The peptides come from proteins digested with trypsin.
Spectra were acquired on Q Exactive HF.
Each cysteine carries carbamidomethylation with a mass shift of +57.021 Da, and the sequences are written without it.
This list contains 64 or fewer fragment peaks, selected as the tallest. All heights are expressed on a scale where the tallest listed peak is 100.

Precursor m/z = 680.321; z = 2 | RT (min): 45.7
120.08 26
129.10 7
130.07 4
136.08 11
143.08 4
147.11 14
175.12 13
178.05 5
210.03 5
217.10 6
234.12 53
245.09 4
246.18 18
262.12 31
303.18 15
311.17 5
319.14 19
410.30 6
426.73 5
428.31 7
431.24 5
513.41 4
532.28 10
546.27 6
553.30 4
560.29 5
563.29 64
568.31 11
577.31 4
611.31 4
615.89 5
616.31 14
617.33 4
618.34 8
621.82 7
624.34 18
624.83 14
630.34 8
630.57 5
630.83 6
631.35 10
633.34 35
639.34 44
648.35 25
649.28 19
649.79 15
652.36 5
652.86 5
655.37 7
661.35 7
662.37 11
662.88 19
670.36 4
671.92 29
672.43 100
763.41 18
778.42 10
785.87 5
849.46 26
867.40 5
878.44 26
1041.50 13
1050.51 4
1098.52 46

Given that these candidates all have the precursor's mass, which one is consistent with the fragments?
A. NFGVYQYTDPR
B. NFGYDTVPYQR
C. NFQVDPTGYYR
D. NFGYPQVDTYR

NFGYDTVPYQR, option B. b and y ions that find a matching peak: 5 for A, 10 for B, 3 for C and 6 for D.

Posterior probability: 0.99
Explained peaks: 120.08 -> imm. F, 136.08 -> imm. Y, 175.12 -> y1, 234.12 -> a2, 245.09 -> b2-NH3, 262.12 -> b2, 303.18 -> y2, 319.14 -> b3, 546.27 -> y4-NH3, 563.29 -> y4, 662.37 -> y5, 763.41 -> y6, 878.44 -> y7, 1041.50 -> y8, 1098.52 -> y9